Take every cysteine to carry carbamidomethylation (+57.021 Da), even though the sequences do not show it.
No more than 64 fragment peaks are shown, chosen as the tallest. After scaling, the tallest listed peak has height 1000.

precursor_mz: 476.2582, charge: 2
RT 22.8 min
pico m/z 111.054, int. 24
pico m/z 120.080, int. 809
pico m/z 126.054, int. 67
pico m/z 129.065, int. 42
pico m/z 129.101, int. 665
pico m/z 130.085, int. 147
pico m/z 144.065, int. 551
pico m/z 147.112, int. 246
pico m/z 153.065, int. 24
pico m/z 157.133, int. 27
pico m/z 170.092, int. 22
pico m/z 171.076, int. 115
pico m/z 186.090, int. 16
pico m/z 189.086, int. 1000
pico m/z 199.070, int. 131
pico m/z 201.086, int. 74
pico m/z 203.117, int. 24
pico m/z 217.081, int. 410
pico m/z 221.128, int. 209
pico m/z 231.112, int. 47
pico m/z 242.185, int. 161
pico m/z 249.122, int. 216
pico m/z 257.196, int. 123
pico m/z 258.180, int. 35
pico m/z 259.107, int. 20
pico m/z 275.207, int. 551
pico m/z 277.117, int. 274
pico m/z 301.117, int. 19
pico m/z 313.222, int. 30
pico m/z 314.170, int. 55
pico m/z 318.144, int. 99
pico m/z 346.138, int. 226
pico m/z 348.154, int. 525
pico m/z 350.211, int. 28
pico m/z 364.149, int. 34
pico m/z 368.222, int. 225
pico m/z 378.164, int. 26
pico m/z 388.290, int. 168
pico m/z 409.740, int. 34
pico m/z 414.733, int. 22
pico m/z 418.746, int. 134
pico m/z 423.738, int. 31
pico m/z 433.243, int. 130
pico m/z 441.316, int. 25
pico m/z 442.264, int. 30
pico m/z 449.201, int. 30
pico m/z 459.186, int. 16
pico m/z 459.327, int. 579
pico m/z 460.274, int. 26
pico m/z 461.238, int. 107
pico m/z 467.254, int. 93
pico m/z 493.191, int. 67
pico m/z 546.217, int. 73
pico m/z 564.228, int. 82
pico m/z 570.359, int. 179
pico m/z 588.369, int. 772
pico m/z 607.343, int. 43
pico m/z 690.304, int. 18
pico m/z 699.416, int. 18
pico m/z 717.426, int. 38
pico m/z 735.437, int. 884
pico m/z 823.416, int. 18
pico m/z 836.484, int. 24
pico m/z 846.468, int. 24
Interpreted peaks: 189.086 -> a2 | 735.437 -> y6 | 120.080 -> immonium F | 588.369 -> y5 | 129.101 -> y1-H2O | 459.327 -> y4 | 275.207 -> y2 | 348.154 -> int. FEA | 217.081 -> b2 | 277.117 -> int. FE | 147.112 -> y1 | 346.138 -> b3-H2O | 368.222 -> y6^2 | 249.122 -> int. TF | 221.128 -> int. TF-CO | 570.359 -> y5-H2O | 388.290 -> y3 | 242.185 -> int. IK | 130.085 -> y1-NH3 | 418.746 -> y7^2 | 199.070 -> b2-H2O | 257.196 -> y2-H2O | 461.238 -> int. FEAI | 467.254 -> precursor-H2O^2 | 564.228 -> b5 | 201.086 -> int. EA | 546.217 -> b5-H2O | 493.191 -> b4 | 314.170 -> int. EAI | 231.112 -> int. TF-H2O | 717.426 -> y6-H2O | 258.180 -> y2-NH3 | 409.740 -> y7-H2O^2 | 364.149 -> b3 | 442.264 -> int. EAIK | 449.201 -> int. TFEA | 313.222 -> int. AIK | 378.164 -> int. TFE | 441.316 -> y4-H2O | 836.484 -> y7 | 259.107 -> int. FE-H2O
Possible peptides:
- DTFEAIKK (prob. 0.99)
PTMs: none
Calculated monoisotopic mass: 950.5073 Da
Error: -5.7 ppm
Explained intensity: 87%
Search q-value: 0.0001
Organism: Flavobacterium johnsoniae
Precursor neutral mass: 950.502 Da
Residues whose order the peaks leave open: none

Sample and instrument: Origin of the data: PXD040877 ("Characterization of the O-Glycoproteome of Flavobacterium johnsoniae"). The sample comes from Flavobacterium johnsoniae UW101. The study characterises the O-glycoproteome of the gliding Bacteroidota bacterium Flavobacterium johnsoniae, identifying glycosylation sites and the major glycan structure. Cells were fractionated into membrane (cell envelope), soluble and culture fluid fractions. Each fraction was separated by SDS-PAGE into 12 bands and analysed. Enzyme: trypsin. What were the spectra measured on? Orbitrap Fusion Lumos.